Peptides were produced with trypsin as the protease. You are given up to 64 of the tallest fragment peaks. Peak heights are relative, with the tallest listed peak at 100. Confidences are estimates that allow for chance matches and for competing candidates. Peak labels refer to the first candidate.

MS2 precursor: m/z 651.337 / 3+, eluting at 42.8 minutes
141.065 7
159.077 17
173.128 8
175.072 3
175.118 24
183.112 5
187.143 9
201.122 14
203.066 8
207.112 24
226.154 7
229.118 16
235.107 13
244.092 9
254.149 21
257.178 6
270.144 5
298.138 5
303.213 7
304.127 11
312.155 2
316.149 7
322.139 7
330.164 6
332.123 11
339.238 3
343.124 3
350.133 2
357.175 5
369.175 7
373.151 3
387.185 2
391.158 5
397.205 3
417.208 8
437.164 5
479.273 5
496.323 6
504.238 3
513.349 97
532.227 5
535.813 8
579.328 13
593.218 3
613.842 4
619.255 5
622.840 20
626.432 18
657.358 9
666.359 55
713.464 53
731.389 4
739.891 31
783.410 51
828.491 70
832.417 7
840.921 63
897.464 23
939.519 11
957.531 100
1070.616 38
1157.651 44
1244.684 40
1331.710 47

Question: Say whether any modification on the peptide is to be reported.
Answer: Negative.

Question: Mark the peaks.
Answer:
175.118  y1 +R
303.213  y2 +K
513.349  y4 +PI
257.178  y4++
626.432  y5 +L
713.464  y6 +S
828.491  y7 +D
957.531  y8 +E
479.273  y8++
1070.616  y9 +L
535.813  y9++
1157.651  y10 +S
579.328  y10++
1244.684  y11 +S
622.840  y11++
1331.710  y12 +S
666.359  y12++
739.891  y13++ +F
783.410  y14++ +S
840.921  y15++ +D
897.464  y16++ +L
159.077  b2 +GT
387.185  b4 +LD
496.323  y4-NH3
939.519  y8-H2O
613.842  y11-H2O++
657.358  y12-H2O++
141.065  b2-H2O
254.149  b3-H2O
369.175  b4-H2O
173.128  int SL-CO
175.072  int SS
183.112  int SL-H2O
201.122  int SL
203.066  int DS
207.112  int SF-CO
229.118  int LD
235.107  int SF
298.138  int LDS-H2O
304.127  int SFS-H2O
312.155  int TLD-H2O
316.149  int LDS
322.139  int SFS
330.164  int TLD
332.123  int DSF-H2O
339.238  int PIK
350.133  int DSF
437.164  int DSFS

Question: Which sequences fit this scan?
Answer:
- GTLDSFSSSLEDSLPIKR (confidence 0.99)

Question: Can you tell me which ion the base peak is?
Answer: That's y8 at m/z 957.531, in other words the last 8 residues (EDSLPIKR), charge 1+.

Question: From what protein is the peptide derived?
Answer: Protein OXIDATIVE STRESS 3 LIKE 6 (O3L6, Q945P6), residues 92 to 109 (other genes whose proteins hold it: 1).

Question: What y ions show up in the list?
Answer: y1, y2, y4, y5, y6, y7, y8, y9, y10, y11, y12, y13, y14, y15 and y16.

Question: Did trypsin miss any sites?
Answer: 1 left uncut: after K17.